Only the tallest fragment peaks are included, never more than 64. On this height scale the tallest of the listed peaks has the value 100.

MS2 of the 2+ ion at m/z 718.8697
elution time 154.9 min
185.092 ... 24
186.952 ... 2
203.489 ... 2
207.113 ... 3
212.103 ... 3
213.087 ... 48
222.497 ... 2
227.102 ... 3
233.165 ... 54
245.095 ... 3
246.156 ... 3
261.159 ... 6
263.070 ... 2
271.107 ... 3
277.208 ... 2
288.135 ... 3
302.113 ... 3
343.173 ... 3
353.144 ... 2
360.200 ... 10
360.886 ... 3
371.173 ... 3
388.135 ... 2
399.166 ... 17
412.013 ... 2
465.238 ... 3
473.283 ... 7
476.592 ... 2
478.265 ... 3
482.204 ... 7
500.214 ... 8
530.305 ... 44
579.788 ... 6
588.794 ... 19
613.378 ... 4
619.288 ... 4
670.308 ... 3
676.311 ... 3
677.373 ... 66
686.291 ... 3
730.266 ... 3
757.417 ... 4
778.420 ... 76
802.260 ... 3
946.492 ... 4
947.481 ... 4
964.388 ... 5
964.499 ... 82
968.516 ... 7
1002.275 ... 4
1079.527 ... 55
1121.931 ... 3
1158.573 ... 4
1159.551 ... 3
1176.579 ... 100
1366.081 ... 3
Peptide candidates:
* FIPDWTFGINAR 99%
Mods: none | Formula: C69H97N17O17 | Calculated mass: 1435.7248 Da | Backbone bonds with an ion: 9 of 11 | Organism: Chlorobaculum tepidum | Stretches of unproven order: F1-I2, A11-R12
Peak assignments:
185.092 ... 24 "internal PD-CO"
186.952 ... 2 "?"
203.489 ... 2 "?"
207.113 ... 3 "?"
212.103 ... 3 "?"
213.087 ... 48 "internal PD"
222.497 ... 2 "?"
227.102 ... 3 "?"
233.165 ... 54 "a(2)"
245.095 ... 3 "?"
246.156 ... 3 "y(2)"
261.159 ... 6 "b(2)"
263.070 ... 2 "?"
271.107 ... 3 "?"
277.208 ... 2 "?"
288.135 ... 3 "internal WT"
302.113 ... 3 "internal DW"
343.173 ... 3 "y(3)-NH3"
353.144 ... 2 "?"
360.200 ... 10 "y(3)"
360.886 ... 3 "?"
371.173 ... 3 "?"
388.135 ... 2 "?"
399.166 ... 17 "internal PDW"
412.013 ... 2 "?"
465.238 ... 3 "?"
473.283 ... 7 "y(4)"
476.592 ... 2 "?"
478.265 ... 3 "?"
482.204 ... 7 "?"
500.214 ... 8 "internal PDWT"
530.305 ... 44 "y(5)"
579.788 ... 6 "y(10)-H2O^2"
588.794 ... 19 "y(10)^2"
613.378 ... 4 "?"
619.288 ... 4 "?"
670.308 ... 3 "?"
676.311 ... 3 "?"
677.373 ... 66 "y(6)"
686.291 ... 3 "?"
730.266 ... 3 "?"
757.417 ... 4 "?"
778.420 ... 76 "y(7)"
802.260 ... 3 "?"
946.492 ... 4 "y(8)-H2O"
947.481 ... 4 "y(8)-NH3"
964.388 ... 5 "?"
964.499 ... 82 "y(8)"
968.516 ... 7 "?"
1002.275 ... 4 "?"
1079.527 ... 55 "y(9)"
1121.931 ... 3 "?"
1158.573 ... 4 "y(10)-H2O"
1159.551 ... 3 "y(10)-NH3"
1176.579 ... 100 "y(10)"
1366.081 ... 3 "?"

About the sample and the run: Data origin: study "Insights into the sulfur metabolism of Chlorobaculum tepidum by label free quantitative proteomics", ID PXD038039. Source species: Chlorobaculum tepidum TLS. The sample: material: whole cell lysate; time: 40 hours post incubation. The protease used was trypsin. Spectra were acquired by HCD fragmentation.